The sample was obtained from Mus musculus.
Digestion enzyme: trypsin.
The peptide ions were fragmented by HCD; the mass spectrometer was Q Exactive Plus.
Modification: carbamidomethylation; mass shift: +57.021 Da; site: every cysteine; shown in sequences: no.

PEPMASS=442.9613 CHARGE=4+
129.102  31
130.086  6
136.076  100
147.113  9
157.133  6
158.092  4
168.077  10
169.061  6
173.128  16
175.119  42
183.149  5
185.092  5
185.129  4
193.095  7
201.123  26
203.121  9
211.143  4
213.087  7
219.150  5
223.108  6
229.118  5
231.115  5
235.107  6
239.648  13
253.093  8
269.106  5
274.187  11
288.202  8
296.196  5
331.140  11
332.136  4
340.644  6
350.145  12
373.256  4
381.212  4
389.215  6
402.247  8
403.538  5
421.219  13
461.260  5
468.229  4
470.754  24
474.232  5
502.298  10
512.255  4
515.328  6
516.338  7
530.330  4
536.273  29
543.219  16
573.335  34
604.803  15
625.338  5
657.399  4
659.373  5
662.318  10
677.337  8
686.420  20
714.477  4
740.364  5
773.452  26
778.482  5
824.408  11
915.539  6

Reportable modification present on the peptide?
The answer is no.

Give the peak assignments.
imm(Y)	136.076
a2	158.092
b2-H2O	168.077
b2-NH3	169.061
y1	175.119
internal PD-CO	185.092
internal MV-CO	203.121
internal PD	213.087
internal MV	231.115
internal FS	235.107
y3²⁺	239.648
internal DH	253.093
internal HM	269.106
b3-H2O	331.140
b6-H2O²⁺	340.644
internal PDH	350.145
y9³⁺	403.538
y6²⁺	421.219
y3-NH3	461.260
y7²⁺	470.754
y11³⁺	474.232
y8²⁺	536.273
b5-H2O	543.219
y9²⁺	604.803
y10²⁺	662.318
y5-NH3	677.337
y6-NH3	824.408

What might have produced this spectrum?
QGYPDHMVFSEFRR
Certainty: 99%

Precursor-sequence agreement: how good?
Against the calculated m/z of 442.9611, the error is +0.5 ppm.

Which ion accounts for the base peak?
What appears at m/z 136.076 is imm(Y), namely the immonium ion of tyrosine.

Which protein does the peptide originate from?
Unconventional myosin-XVIIIa (Myo18a, Q9JMH9), residues 1106 to 1119.

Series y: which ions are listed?
y1, y3, y6, y7, y8, y9, y10 and y11.